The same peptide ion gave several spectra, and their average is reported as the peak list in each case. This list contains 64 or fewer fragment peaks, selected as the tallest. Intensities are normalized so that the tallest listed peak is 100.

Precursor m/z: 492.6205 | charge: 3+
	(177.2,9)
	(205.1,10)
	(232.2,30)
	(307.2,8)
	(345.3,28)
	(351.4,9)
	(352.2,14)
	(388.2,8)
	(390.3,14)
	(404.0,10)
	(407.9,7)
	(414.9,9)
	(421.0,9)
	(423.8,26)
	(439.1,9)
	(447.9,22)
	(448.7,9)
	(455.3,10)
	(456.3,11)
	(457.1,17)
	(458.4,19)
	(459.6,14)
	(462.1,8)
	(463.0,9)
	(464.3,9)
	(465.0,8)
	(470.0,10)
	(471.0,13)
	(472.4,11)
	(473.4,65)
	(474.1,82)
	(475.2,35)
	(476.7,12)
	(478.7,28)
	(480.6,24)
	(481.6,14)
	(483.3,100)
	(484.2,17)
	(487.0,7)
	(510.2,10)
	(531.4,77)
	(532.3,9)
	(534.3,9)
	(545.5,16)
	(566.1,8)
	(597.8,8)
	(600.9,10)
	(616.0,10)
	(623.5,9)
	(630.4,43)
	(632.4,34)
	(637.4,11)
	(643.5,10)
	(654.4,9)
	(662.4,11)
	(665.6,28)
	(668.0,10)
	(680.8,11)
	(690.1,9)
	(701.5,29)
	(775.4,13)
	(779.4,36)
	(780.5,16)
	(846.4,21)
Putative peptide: LSSFVGAIAVGDLVK [high, 90%]
Modifications: none
Calculated monoisotopic mass: 1474.8395 Da
Matched intensity: 41%
Source protein: Probable T-complex protein 1 subunit beta (cct2, Q10147)
Position in protein: 23-37
Protein's organism: Schizosaccharomyces pombe
Assigned peaks:
	(177.2,9) ?
	(205.1,10) ?
	(232.2,30) ?
	(307.2,8) ?
	(345.3,28) ?
	(351.4,9) y(7)++
	(352.2,14) ?
	(388.2,8) b(8)++
	(390.3,14) ?
	(404.0,10) ?
	(407.9,7) y(8)++
	(414.9,9) ?
	(421.0,9) ?
	(423.8,26) b(9)++
	(439.1,9) ?
	(447.9,22) ?
	(448.7,9) ?
	(455.3,10) ?
	(456.3,11) y(4)-H2O
	(457.1,17) ?
	(458.4,19) ?
	(459.6,14) ?
	(462.1,8) ?
	(463.0,9) ?
	(464.3,9) ?
	(465.0,8) ?
	(470.0,10) ?
	(471.0,13) ?
	(472.4,11) ?
	(473.4,65) b(10)++
	(474.1,82) y(4)
	(475.2,35) y(4) isotope
	(476.7,12) ?
	(478.7,28) ?
	(480.6,24) ?
	(481.6,14) ?
	(483.3,100) ?
	(484.2,17) ?
	(487.0,7) precursor-H2O+++
	(510.2,10) ?
	(531.4,77) y(5)
	(532.3,9) y(5) isotope
	(534.3,9) b(5)
	(545.5,16) ?
	(566.1,8) ?
	(597.8,8) ?
	(600.9,10) ?
	(616.0,10) b(13)++
	(623.5,9) ?
	(630.4,43) y(6)
	(632.4,34) ?
	(637.4,11) ?
	(643.5,10) ?
	(654.4,9) ?
	(662.4,11) b(7)
	(665.6,28) b(14)++
	(668.0,10) ?
	(680.8,11) ?
	(690.1,9) ?
	(701.5,29) y(7)
	(775.4,13) b(8)
	(779.4,36) ?
	(780.5,16) ?
	(846.4,21) b(9)

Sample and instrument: Species: Schizosaccharomyces pombe. Precursor fragmentation: CID. The fragment scans are low resolution (about ±0.5 m/z).